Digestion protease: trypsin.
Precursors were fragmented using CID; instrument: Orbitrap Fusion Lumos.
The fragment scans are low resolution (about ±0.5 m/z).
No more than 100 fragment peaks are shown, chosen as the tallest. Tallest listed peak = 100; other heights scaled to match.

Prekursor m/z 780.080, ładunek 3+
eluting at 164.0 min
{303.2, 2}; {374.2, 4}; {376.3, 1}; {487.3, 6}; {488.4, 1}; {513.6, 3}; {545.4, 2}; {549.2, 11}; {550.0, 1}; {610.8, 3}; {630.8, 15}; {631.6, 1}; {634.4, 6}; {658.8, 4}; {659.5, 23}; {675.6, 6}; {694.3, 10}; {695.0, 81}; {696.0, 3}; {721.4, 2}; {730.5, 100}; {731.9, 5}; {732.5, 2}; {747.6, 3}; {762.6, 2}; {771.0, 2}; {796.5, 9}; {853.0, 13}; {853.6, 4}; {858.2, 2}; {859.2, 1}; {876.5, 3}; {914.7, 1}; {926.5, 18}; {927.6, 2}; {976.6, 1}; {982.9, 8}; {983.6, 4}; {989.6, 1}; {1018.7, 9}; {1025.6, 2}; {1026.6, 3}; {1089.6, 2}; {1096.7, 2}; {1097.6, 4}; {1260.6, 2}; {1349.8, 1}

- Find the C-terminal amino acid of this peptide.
  That is arginine (R).

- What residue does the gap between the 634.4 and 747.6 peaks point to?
  A gap of 113.2 fits leucine or isoleucine (L/I), residue mass 113.1.

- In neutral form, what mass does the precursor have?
  2337.218 Da, where the mass equals 3 times (m/z − 1.00728).

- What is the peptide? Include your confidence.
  {"[+229.1629]-NQFLDELMELEIFLAQR": "confident, 99%"}

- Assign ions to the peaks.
  y2 303.2, y3 374.2, y4 487.3, y5 634.4, y6 747.6, y7 876.5, y8 989.6, b4 732.5, b7 1089.6, b7++ 545.4, b8++ 610.8, b9 1349.8, b9++ 675.6, b10++ 731.9, b11++ 796.5, b12++ 853.0, b13++ 926.5, b14++ 982.9, b15++ 1018.7, y6-NH3 730.5, y4 isotope 488.4

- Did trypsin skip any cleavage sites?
  No site was missed.

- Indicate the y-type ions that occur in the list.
  y2, y3, y4, y5, y6, y7 and y8.

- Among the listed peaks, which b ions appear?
  b4, b7, b8, b9, b10, b11, b12, b13, b14 and b15.

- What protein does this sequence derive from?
  CDK5 regulatory subunit-associated protein 3 (CDK5RAP3, Q96JB5), residues 351 to 367.